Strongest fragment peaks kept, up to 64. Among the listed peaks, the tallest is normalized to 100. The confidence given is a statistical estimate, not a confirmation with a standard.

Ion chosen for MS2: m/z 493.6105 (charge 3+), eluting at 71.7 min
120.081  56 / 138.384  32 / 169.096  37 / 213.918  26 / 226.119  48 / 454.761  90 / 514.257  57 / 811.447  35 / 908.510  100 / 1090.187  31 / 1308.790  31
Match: GSVVDIPALIHAMR, uncertain, 60%
Neutral mass: 1477.810 Da
Fragment ions: {"y8": 908.510, "y8^2": 454.761, "y4": 514.257, "b3-H2O": 226.119, "internal PA": 169.096, "y7": 811.447}

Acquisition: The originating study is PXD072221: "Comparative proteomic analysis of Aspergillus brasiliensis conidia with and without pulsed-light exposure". The sample was sourced from Aspergillus brasiliensis CBS 101740. Sample details: strain: CBS 101740; material: conidia; treatment: pulsed light; dose: 1.24 J/cm2. Enzyme: trypsin. Acquired on Q Exactive HF.